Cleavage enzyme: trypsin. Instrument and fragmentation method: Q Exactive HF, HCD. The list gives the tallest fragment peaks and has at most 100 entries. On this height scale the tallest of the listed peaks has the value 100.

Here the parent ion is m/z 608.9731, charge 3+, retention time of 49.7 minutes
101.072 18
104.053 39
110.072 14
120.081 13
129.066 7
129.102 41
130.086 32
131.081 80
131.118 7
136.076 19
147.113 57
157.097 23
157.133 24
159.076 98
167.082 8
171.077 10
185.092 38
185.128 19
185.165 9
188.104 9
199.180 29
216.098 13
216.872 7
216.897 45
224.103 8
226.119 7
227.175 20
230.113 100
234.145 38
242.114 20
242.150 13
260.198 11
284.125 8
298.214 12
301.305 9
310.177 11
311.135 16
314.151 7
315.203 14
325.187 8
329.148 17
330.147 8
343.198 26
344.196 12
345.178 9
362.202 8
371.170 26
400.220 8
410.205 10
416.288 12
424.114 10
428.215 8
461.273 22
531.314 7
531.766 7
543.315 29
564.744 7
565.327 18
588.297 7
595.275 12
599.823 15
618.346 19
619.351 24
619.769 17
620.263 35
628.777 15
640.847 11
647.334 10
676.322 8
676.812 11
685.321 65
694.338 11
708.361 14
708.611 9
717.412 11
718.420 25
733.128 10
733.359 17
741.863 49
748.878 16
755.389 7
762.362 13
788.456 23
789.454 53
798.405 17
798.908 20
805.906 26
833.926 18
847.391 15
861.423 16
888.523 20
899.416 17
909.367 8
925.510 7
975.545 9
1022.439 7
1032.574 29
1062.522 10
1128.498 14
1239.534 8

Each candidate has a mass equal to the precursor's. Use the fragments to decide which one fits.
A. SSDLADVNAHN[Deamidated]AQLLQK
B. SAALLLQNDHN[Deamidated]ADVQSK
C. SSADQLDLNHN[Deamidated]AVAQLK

Final answer: B, SAALLLQNDHN[Deamidated]ADVQSK.

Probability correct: 98%
Peak assignments:
101.072 Q immonium
110.072 H immonium
129.102 y1-18
130.086 y1-17
131.081 a2
147.113 y1
157.133 internal AL-28
159.076 b2
185.128 internal AL
188.104 internal QS-28
199.180 internal LL-28
216.098 internal QS
227.175 internal LL
230.113 b3
234.145 y2
242.150 internal LQ
298.214 internal ALL
315.203 a4
325.187 b4-18
343.198 b4
344.196 y3-18
345.178 y3-17
362.202 y3
461.273 y4
564.744 y10^2
619.769 y11-18^2
620.263 y11-17^2
628.777 y11^2
647.334 y6
676.322 y12-18^2
676.812 y12-17^2
685.321 y12^2
741.863 y13^2
762.362 y7
798.405 y14^2
798.908 y14^2+i
833.926 y15^2
899.416 y8
1128.498 y10
1239.534 y11-17